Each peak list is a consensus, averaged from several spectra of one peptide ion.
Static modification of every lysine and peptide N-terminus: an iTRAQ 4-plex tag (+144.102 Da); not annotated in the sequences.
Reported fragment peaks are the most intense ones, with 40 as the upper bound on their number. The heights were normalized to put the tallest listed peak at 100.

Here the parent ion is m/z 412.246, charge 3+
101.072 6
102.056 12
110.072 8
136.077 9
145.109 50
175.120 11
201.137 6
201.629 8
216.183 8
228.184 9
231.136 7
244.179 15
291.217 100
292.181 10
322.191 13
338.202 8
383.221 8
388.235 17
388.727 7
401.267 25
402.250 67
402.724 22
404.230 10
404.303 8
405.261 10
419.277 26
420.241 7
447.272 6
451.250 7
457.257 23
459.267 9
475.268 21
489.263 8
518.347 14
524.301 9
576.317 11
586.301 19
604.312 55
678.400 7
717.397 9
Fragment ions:
* 291.217 = y1+ +K
* 419.277 = y2+ +Q
* 518.347 = y3+ +V
* 244.179 = b1+ +V
* 388.235 = b3+ +SG
* 475.268 = b4+ +S
* 604.312 = b5+ +E
* 717.397 = b6+ +L
* 401.267 = y2-H2O+
* 402.250 = y2-NH3+
* 201.629 = y2-NH3++
* 457.257 = b4-H2O+
* 586.301 = b5-H2O+
* 216.183 = a1+
* 447.272 = a4+
* 576.317 = a5+
* 101.072 = imm. Q
* 102.056 = imm. E
* 145.109 = whole tag
Proposed peptide: VSGSELVQK
Estimated probability: 99%
Close rivals: none in contention
Chemical formula: C48[13C]6H95N13[15N]2O17
Calculated monoisotopic mass: 1233.7172 Da
Residues the ladder does not order: S2-G3

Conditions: The sample is from Plasmodium falciparum. Ions fragmented via HCD.